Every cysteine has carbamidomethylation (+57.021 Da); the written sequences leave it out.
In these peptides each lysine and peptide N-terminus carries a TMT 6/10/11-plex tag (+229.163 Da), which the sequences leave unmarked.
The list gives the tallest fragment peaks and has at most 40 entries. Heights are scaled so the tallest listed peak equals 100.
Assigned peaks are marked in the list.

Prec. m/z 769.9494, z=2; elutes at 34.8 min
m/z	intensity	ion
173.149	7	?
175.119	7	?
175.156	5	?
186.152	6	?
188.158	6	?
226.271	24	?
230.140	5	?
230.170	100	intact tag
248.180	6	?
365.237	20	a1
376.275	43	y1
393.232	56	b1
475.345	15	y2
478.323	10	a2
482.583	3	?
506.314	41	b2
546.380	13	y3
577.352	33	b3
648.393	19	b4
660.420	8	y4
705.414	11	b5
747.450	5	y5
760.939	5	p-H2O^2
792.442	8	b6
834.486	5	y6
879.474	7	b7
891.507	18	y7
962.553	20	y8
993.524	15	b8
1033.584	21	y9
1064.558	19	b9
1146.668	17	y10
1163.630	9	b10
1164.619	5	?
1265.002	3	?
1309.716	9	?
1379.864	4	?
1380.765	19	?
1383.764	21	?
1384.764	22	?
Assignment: YLAAGSSNAVK, secure
Molecular formula: C63[13C]8H117N15[15N]2O20
Matched intensity: 77%
Protein match: Rab-like protein 3 (RABL3, Q5HYI8)
Position in protein: 185-195
Order not shown by the fragments: none

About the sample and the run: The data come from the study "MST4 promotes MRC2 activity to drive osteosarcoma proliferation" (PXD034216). The sample was prepared from Homo sapiens. Sample details: strain: SaOS-2; material: osteosarcoma cells; tmt mix: MST4 overexpression and empty vector control, three replicates each. The protease here was trypsin. Instrument used: Orbitrap Fusion. Fragmentation used: HCD.